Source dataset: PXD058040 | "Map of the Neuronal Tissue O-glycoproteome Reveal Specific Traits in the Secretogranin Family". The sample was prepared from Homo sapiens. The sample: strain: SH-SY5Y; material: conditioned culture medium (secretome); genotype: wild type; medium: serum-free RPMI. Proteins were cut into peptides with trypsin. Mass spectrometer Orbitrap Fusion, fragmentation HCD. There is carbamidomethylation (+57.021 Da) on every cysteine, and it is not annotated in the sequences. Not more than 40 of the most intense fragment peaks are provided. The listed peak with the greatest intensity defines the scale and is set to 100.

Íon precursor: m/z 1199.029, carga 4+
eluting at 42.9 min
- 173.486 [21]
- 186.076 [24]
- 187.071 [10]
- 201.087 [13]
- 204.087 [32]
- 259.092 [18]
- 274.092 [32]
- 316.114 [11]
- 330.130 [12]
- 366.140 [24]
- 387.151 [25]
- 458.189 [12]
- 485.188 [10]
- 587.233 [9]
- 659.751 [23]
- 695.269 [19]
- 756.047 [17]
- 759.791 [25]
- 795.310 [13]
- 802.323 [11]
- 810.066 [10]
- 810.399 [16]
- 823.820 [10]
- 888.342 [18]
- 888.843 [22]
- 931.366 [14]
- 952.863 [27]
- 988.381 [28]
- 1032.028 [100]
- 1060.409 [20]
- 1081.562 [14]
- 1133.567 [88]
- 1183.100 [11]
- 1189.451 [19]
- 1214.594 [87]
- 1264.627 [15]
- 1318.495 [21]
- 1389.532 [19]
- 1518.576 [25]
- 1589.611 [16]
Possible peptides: no reliable match